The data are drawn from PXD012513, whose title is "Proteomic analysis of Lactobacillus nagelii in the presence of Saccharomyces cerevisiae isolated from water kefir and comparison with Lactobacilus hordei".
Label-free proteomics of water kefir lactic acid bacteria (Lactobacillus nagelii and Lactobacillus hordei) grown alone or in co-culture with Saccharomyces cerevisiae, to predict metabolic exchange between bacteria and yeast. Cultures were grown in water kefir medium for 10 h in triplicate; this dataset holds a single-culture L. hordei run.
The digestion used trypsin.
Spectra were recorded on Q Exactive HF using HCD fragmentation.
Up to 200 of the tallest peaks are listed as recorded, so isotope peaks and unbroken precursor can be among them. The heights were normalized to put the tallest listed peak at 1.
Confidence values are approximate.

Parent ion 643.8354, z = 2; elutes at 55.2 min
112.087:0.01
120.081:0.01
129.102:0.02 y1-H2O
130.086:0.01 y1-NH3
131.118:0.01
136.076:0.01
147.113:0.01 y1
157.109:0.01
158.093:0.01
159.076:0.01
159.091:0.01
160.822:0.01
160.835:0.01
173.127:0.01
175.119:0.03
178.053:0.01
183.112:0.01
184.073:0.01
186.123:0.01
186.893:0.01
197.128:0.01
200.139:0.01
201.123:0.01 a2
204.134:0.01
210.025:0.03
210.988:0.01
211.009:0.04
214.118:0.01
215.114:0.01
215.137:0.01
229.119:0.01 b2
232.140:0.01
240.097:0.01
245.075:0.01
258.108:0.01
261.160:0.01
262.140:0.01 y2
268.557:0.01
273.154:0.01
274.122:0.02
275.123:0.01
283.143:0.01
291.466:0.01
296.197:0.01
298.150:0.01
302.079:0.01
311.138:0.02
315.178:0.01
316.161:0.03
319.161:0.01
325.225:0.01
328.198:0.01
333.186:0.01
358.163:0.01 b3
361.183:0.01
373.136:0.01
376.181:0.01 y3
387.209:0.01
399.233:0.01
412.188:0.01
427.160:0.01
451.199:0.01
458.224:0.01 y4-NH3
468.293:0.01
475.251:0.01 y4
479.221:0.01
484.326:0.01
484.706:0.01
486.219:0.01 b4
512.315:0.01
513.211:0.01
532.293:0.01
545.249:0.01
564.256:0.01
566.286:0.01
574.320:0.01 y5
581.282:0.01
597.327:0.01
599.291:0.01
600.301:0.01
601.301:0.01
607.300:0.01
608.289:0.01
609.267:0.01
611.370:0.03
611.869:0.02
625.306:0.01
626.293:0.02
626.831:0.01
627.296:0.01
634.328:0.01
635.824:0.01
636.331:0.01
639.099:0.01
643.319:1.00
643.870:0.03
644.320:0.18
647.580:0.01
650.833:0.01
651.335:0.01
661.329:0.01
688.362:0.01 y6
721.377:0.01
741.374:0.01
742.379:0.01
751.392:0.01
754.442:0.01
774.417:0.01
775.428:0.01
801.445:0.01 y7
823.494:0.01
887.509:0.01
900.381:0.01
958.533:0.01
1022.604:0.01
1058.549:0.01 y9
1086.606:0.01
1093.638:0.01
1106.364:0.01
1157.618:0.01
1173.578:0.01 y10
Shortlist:
1. LDEQLNVVNDK (confidence 99%)
Mods: none; Mass error: +3.8 ppm; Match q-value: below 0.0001; Neutral mass: 1285.656 Da
Another precursor seems to contribute: KAGAAILEPIM(ox)R (2+), giving y1 175.12, b2 200.14, b4 328.20, b5 399.23, b6 512.32, y4 532.29, y5 661.33, b8 754.44, y6 774.42, y8 958.53